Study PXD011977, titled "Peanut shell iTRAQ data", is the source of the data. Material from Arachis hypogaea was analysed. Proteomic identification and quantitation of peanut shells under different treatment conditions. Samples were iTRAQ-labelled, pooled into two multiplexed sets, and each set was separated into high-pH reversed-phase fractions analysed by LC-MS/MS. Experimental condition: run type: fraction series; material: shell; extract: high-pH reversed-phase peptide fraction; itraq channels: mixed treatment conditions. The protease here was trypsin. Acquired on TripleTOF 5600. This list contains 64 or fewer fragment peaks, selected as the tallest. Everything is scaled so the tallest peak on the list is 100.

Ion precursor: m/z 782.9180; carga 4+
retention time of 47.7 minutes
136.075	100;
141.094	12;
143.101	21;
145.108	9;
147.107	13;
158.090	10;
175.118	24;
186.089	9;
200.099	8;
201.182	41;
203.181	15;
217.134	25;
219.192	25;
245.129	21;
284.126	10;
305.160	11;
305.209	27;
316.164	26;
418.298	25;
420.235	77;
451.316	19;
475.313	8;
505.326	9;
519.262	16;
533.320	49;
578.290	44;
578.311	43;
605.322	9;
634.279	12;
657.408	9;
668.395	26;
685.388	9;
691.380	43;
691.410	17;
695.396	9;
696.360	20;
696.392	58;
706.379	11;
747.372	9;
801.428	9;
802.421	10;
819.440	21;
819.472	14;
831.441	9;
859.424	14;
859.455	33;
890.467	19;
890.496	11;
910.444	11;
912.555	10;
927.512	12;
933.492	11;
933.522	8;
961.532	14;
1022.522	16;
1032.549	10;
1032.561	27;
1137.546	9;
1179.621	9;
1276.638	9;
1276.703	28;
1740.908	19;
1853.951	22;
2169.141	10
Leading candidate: (itraq8)-DLYYYNGNK(itraq8)LPFAAAQIGQAFR
Probability: 99%
Elemental formula: C132[13C]14H218N36[15N]2O38
Calculated mass: 3127.6705 Da
Precursor mass error: -8.8 ppm
Matched intensity: 53%
Backbone bonds with an ion: 15 of 21
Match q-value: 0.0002
Precursor neutral mass: 3127.643 Da
Annotation:
  175.118 y_1
  578.311 y_5
  691.380 y_6
  819.440 y_7
  890.496 y_8
  961.532 y_9
  1032.561 y_10
  1179.621 y_11
  1276.703 y_12
  695.396 y_13^2
  420.235 b_1
  533.320 b_2
  696.392 b_3
  859.455 b_4
  1022.522 b_5
  158.090 y_1-17
  305.160 y_2-17
  802.421 y_7-17
  505.326 a_2
  668.395 a_3
  186.089 int(GQ)
  217.134 int(PF-28)
  245.129 int(PF)
  136.075 immonium Y